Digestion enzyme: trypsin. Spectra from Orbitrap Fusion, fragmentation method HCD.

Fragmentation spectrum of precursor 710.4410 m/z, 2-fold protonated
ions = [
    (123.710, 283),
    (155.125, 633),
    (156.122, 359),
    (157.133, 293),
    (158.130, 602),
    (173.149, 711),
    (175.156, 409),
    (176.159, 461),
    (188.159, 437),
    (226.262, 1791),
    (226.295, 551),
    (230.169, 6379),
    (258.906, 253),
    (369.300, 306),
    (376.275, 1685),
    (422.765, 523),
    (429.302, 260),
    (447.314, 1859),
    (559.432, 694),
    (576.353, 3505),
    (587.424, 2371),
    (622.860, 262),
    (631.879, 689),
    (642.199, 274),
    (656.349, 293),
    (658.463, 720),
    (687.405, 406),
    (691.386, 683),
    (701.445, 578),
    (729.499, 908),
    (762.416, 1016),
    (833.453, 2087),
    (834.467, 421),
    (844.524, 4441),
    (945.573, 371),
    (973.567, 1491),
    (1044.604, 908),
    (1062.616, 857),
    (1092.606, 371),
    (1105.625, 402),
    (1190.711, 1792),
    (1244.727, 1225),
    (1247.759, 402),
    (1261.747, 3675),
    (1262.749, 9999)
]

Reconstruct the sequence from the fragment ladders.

Precursor record: m/z 710.4410 | charge 2+ | neutral mass 1418.867 Da.

y series (read from the C-terminus; start 19.018, water plus a proton):
y1 376.275: +357.257 = K(+229.16)
y2 447.314: +71.039 = A
y3 576.353: +129.039 = E
y4 691.386: +115.033 = D
y5 762.416: +71.030 = A
y6 833.453: +71.037 = A
End of the y ladder to MH+: 586.42 = K(+229.16) with the terminal +229.16

The b series goes from the N-terminus, and its starting value is a proton (1.007):
b1 587.424: +586.417 = K(+229.16) with the terminal +229.16
b2 658.463: +71.039 = A
b3 729.499: +71.036 = A
b4 844.524: +115.025 = D
b5 973.567: +129.043 = E
b6 1044.604: +71.037 = A
Last b -> MH+ - H2O (whole peptide): 357.26 = K(+229.16)

Record: peptide (+229.16)-K(+229.16)AADEAK(+229.16), matched; mass 1418.870 Da, calculated.

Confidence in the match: confident, 99%
Annotation: 230.17 = intact tag, 376.28 = y1, 422.77 = b4^2, 429.30 = y2-18, 447.31 = y2, 559.43 = a1, 576.35 = y3, 587.42 = b1, 658.46 = b2, 691.39 = y4, 729.50 = b3, 762.42 = y5, 833.45 = y6, 844.52 = b4, 945.57 = a5, 973.57 = b5, 1044.60 = b6